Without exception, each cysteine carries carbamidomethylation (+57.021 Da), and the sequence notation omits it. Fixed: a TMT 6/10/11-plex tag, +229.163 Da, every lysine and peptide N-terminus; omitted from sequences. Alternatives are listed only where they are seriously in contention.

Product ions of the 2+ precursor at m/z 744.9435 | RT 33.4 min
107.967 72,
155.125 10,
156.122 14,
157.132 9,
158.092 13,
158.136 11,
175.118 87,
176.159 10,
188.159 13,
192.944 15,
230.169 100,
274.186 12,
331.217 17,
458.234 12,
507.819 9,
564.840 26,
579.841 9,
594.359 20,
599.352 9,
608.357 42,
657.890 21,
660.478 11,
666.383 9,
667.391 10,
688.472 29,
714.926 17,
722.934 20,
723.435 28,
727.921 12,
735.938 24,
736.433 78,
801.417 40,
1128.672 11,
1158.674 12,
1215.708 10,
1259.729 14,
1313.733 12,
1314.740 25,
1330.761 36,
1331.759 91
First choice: TKPTQNSVR 99%
Modifications: only the fixed ones | Precursor mass error: -6.8 ppm | Backbone bonds with an ion: 6 of 8 | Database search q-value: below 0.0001 | Residues the ladder does not order: P3-Q5
Assignments:
* 175.118 = y1
* 274.186 = y2
* 801.417 = y7
* 1158.674 = y8
* 579.841 = y8²⁺
* 331.217 = b1
* 688.472 = b2
* 507.819 = b5²⁺
* 1128.672 = b6
* 564.840 = b6²⁺
* 1215.708 = b7
* 608.357 = b7²⁺
* 657.890 = b8²⁺
* 158.092 = y1-NH3
* 458.234 = y4-NH3
* 599.352 = b7-H2O²⁺
* 660.478 = a2
* 735.938 = precursor-H2O²⁺
* 736.433 = precursor-NH3²⁺
* 230.169 = whole tag

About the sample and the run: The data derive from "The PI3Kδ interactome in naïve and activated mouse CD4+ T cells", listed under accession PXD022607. The sample analysed here came from Mus musculus. The peptides result from digestion with trypsin. Acquired on Q Exactive Plus with HCD.